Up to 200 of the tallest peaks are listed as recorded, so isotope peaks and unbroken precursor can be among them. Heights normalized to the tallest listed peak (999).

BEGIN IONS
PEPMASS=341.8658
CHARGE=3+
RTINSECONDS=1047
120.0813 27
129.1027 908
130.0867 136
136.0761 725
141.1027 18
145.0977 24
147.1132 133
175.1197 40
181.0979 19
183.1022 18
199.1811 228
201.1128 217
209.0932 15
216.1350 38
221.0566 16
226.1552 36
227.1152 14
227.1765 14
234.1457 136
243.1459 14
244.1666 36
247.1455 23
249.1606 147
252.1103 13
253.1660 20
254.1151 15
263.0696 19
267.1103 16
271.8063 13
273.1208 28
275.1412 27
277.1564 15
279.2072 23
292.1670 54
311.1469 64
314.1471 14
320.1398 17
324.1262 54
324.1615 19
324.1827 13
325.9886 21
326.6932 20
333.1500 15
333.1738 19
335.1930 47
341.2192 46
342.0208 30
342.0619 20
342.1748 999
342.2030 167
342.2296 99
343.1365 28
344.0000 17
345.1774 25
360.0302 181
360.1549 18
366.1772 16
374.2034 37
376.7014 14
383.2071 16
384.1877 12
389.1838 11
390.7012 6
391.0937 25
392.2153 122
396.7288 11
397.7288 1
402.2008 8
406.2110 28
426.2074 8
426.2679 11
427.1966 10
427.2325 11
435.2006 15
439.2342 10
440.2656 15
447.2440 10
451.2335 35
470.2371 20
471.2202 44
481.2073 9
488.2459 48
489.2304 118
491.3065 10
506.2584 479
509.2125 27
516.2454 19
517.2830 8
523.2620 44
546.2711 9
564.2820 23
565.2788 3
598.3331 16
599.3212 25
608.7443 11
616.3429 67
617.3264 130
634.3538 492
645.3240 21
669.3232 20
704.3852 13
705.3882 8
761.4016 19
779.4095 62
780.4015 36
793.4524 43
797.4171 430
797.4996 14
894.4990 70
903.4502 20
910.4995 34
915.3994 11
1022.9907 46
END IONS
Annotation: 147.11 [y1] | 234.15 [y2] | 335.19 [y3] | 392.22 [y4] | 506.26 [y5] | 634.35 [y6] | 797.42 [y7] | 910.50 [y8] | 227.18 [b2] | 129.10 [y1-H2O] | 130.09 [y1-NH3] | 216.14 [y2-H2O] | 374.20 [y4-H2O] | 488.25 [y5-H2O] | 489.23 [y5-NH3] | 616.34 [y6-H2O] | 617.33 [y6-NH3] | 779.41 [y7-H2O] | 390.70 [y7-NH3^2] | 447.24 [y8-NH3^2] | 199.18 [a2] | 243.15 [int. KN] | 249.16 [int. IY-CO] | 273.12 [int. NGT] | 277.16 [int. IY] | 292.17 [int. YK] | 360.15 [int. NGTS] | 406.21 [int. YKN] | 136.08 [Y immonium]
Match: IIYKNGTSK
Match confidence: 99%
Alternatives: -
Molecular formula: C46H78N12O14
Error: -0.5 ppm
Bonds covered: 8 of 8
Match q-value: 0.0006
Protein's organism: Homo sapiens
Residues whose order the peaks leave open: none

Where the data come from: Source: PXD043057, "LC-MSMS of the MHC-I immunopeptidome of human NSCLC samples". Sample origin: Homo sapiens. Experimental condition: material: lung tumor tissue; clinical group: non-small cell lung carcinoma; extract: MHC class I immunoprecipitation (W6/32), eluted peptides. The experiment did not involve protease digestion of the sample. For these measurements the instrument was orbitrap.